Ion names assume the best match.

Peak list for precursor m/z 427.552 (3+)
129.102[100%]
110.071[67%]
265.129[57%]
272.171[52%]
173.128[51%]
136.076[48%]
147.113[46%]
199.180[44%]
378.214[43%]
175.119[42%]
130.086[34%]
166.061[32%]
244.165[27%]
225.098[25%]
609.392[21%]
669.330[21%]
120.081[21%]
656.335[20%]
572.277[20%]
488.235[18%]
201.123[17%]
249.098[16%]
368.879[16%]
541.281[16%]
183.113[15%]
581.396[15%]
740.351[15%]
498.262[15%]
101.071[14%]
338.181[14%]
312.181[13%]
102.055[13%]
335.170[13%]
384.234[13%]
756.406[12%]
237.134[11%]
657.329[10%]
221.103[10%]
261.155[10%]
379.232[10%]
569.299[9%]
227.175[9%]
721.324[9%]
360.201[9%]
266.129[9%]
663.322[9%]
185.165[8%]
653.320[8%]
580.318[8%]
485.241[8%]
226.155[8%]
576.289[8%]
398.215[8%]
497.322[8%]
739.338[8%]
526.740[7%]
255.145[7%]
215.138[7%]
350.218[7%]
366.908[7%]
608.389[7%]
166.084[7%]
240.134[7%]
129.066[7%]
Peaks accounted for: 147.11 is y1; 261.16 is y2; 398.22 is y3; 485.24 is y4; 572.28 is y5; 669.33 is y6; 335.17 is y6^2; 166.06 is b1; 265.13 is b2; 378.21 is b3; 541.28 is b4; 129.10 is y1-18; 130.09 is y1-17; 360.20 is b3-18; 237.13 is a2; 350.22 is a3; 110.07 is imm. H; 136.08 is imm. Y
Candidates, best first: {"[+27.9949]-HVIYAPSSHNK": "probable, 85%", "something unlisted": "unlikely, 15%"}
Modifications: formylation on the N-terminus
Elemental formula: C57H85N17O17
Monoisotopic mass: 1279.6309 Da
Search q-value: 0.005
Neutral mass: 1279.634 Da
Order not fixed by the main ion series: none

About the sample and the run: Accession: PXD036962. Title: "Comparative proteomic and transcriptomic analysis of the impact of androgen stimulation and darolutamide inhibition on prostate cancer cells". organism=Homo sapiens. The sample: strain: VCaP; material: prostate cancer cell line. The digesting enzyme was trypsin. MS2 spectra: HCD, acquired on Q Exactive Plus.